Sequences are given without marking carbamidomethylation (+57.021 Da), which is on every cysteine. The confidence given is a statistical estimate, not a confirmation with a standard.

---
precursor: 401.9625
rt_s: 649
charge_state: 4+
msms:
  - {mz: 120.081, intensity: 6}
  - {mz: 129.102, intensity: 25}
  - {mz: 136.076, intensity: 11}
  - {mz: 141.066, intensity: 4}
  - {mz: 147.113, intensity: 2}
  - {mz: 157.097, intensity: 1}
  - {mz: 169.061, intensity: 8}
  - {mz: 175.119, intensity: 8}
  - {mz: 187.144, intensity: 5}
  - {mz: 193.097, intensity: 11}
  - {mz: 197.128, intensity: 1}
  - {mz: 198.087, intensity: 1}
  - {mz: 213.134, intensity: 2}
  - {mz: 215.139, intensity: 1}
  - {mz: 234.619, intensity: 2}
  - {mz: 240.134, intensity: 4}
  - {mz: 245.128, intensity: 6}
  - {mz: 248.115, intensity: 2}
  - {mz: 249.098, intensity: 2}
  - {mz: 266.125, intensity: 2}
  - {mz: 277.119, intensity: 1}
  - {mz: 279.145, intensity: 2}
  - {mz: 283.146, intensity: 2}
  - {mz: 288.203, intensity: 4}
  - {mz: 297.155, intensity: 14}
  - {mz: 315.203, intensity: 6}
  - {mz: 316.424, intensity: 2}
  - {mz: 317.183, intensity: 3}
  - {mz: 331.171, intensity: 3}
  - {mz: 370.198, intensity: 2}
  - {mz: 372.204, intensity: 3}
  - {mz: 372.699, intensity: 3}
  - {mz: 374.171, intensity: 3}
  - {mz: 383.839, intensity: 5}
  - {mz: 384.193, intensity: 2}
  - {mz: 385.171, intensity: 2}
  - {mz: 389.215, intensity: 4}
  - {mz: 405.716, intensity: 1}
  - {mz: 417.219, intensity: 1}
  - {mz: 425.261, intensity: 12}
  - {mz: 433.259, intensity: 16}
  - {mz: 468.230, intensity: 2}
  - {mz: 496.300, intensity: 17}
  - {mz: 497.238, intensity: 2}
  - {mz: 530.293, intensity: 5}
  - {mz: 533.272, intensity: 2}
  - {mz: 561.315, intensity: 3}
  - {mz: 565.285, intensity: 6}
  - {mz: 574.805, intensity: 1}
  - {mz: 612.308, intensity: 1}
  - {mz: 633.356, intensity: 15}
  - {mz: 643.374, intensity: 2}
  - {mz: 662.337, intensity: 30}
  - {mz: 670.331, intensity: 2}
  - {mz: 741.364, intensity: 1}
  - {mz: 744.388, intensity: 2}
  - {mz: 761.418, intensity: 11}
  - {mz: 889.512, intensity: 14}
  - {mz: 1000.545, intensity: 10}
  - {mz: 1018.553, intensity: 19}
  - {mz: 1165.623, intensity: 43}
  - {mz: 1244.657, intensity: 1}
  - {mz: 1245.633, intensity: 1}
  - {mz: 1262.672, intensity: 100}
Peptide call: EGGVPFEKQHAHLR (0.99)
Modified residues: none
Explained intensity: 67%
Backbone bonds with an ion: 10 of 13
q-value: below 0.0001
Protein's organism: Sordaria macrospora
Peak annotations: imm(F) (120.081) | internal-GV-CO (129.102) | internal-GV (157.097) | b2-H2O (169.061) | y1 (175.119) | internal-VP (197.128) | y3(2+) (213.134) | internal-PF (245.128) | internal-FE (277.119) | y2 (288.203) | y5(2+) (317.183) | y6-NH3(2+) (372.699) | internal-PFE (374.171) | y9(3+) (389.215) | y3 (425.261) | y4 (496.300) | internal-FEKQ (533.272) | y9-NH3(2+) (574.805) | y5 (633.356) | y6-NH3 (744.388) | y6 (761.418) | y7 (889.512) | y8-H2O (1000.545) | y8 (1018.553) | y9 (1165.623) | y10-H2O (1244.657) | y10 (1262.672)
Looks chimeric with: QHPVVISQPAK [z=3] - y1 (147.113) | b2 (266.125) | y3 (315.203) | y5 (530.293) | b5 (561.315) | y6 (643.374)

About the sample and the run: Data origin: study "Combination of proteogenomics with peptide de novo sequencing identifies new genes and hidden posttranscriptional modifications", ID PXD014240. Sampled organism(s): Sordaria macrospora. The sample: strain: R19027 (wild type); genotype: wild type; genome: PRJNA391581; material: mycelium; time: 7 days; medium: BMM liquid medium; method: trypsin digestion, pH 8. The peptides result from digestion with trypsin.